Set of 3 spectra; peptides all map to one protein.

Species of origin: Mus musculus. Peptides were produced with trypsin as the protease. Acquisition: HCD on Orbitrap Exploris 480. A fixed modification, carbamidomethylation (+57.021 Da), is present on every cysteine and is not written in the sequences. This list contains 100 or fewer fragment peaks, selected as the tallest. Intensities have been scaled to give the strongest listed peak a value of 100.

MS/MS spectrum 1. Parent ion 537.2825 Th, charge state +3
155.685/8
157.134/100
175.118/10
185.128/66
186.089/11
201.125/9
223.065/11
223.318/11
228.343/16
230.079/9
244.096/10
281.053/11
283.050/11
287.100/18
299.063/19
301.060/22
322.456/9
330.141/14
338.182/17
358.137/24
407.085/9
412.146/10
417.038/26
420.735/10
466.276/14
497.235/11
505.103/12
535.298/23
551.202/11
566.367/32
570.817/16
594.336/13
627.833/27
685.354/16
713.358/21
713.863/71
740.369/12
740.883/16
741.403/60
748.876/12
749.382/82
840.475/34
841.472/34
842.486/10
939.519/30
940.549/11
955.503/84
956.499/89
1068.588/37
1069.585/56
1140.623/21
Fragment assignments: 175.118 = y1 +R | 338.182 = y2 +Y | 466.276 = y3 +K | 594.336 = y4 +Q | 741.403 = y5 +F | 840.475 = y6 +V | 420.735 = y6 2+ | 955.503 = y7 +D | 1068.588 = y8 +L | 713.358 = y12 2+ | 748.876 = y13 2+ +A | 185.128 = b2 +LA | 740.369 = y13-NH3 2+ | 627.833 = b12-H2O 2+ | 157.134 = a2 | 287.100 = internal GDN | 358.137 = internal AGDN | 841.472 = y6 isotope | 956.499 = y7 isotope
Peptide candidates:
* LAGDNALDVFQKYR: very high, 99%

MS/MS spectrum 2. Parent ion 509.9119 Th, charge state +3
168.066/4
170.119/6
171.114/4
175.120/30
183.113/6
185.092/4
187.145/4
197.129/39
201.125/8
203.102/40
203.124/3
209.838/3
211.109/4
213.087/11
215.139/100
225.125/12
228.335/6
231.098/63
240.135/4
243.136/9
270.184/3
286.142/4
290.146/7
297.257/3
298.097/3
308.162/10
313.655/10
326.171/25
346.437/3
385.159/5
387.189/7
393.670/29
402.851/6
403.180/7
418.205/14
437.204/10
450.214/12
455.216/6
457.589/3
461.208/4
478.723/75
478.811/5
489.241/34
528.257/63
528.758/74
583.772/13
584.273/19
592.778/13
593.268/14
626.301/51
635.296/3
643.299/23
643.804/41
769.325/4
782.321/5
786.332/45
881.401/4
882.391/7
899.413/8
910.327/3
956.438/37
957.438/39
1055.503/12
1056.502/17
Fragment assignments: 175.120 = y1 +R | 290.146 = y2 +D | 418.205 = y3 +Q | 489.241 = y4 +A | 626.301 = y5 +H | 313.655 = y5 2+ | 786.332 = y6 +C | 393.670 = y6 2+ | 899.413 = y7 +L | 450.214 = y7 2+ | 956.438 = y8 +G | 478.723 = y8 2+ | 1055.503 = y9 +V | 528.257 = y9 2+ | 592.778 = y10 2+ +E | 643.299 = y11 2+ +T | 243.136 = b2 +EI | 385.159 = y6-NH3 2+ | 881.401 = y7-H2O | 882.391 = y7-NH3 | 583.772 = y10-H2O 2+ | 225.125 = b2-H2O | 326.171 = b3-H2O | 455.216 = b4-H2O | 215.139 = a2 | 171.114 = internal GL | 203.102 = internal TE-CO | 213.087 = internal TE-H2O | 231.098 = internal TE | 270.184 = internal VGL | 286.142 = internal EVG | 298.097 = internal CH | 387.189 = internal TEVG | 528.758 = y9 2+ isotope | 584.273 = y10-H2O 2+ isotope | 957.438 = y8 isotope
Peptide candidates:
* EITEVGLCHAQDR: very high, 99%

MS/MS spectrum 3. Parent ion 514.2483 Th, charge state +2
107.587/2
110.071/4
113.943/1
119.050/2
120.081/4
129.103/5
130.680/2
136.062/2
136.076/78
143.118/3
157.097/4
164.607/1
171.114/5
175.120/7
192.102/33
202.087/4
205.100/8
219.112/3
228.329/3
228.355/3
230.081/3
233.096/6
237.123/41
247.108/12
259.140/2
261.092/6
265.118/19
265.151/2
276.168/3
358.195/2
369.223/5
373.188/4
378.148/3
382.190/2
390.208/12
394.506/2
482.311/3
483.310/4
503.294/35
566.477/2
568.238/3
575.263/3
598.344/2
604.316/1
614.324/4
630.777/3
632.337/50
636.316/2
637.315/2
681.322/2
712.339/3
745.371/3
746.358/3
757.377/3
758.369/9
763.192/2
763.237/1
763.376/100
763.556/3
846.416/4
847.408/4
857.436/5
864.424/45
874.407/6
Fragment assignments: 175.120 = y1 +R | 276.168 = y2 +T | 390.208 = y3 +N | 503.294 = y4 +I | 632.337 = y5 +E | 763.376 = y6 +M | 382.190 = y6 2+ | 864.424 = y7 +T | 265.118 = b2 +YT | 259.140 = y2-NH3 | 614.324 = y5-H2O | 745.371 = y6-H2O | 846.416 = y7-H2O | 247.108 = b2-H2O | 378.148 = b3-H2O | 237.123 = a2 | 205.100 = internal TM-CO | 233.096 = internal TM | 261.092 = internal ME | 136.076 = imm. Y
Peptide candidates:
* YTMEINTR: very high, 99%

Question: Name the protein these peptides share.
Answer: Polyunsaturated fatty acid lipoxygenase ALOX12 (Alox12, P39655).

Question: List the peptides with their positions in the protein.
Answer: LAGDNALDVFQKYR (115-128), YTMEINTR (395-402), EITEVGLCHAQDR (501-513).

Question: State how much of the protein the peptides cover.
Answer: 35 out of 663 residues (5%).